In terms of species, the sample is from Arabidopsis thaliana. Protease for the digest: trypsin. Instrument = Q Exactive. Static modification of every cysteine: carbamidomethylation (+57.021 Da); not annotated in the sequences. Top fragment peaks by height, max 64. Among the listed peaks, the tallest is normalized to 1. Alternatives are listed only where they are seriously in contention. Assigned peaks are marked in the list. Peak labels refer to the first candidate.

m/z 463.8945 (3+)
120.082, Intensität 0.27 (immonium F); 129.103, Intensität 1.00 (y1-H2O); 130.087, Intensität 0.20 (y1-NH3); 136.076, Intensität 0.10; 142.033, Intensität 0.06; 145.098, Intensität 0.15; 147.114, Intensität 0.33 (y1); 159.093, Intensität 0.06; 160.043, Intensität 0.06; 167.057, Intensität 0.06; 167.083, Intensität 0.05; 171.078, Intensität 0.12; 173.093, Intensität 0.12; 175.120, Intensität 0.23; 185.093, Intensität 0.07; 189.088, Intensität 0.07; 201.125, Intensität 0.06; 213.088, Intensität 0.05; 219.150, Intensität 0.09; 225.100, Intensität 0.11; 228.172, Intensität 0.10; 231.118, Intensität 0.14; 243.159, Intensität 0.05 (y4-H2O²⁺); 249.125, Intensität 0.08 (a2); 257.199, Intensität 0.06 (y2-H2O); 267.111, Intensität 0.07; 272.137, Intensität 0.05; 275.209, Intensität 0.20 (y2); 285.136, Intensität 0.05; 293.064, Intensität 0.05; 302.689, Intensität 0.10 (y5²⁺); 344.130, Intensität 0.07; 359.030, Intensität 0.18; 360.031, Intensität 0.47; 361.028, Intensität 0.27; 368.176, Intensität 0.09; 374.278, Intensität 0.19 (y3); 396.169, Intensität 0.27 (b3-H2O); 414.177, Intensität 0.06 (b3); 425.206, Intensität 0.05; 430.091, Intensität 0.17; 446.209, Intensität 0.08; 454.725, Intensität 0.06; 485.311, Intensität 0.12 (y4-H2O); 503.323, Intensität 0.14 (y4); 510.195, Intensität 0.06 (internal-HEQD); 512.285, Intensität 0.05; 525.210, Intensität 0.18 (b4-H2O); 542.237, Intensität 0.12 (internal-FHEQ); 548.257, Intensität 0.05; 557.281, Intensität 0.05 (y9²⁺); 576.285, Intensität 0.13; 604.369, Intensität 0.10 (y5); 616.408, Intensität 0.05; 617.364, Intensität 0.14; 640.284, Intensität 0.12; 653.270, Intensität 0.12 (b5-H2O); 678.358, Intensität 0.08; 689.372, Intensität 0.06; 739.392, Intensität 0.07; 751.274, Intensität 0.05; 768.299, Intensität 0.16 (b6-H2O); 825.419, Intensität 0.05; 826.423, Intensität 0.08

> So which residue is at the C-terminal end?
Lysine (K)

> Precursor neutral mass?
By the relation M = (m/z − 1.00728) × 3, M is 1388.662 Da.

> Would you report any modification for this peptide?
No reportable modification.

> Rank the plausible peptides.
EFHEQDTEVKK
Match probability: 99%
Other contenders: none in contention

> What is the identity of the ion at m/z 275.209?
It is y2 at m/z 275.209: the last 2 residues (KK), charge 1+.

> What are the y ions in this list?
y1, y2, y3, y4, y5 and y9.

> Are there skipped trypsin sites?
1 missed: after K10.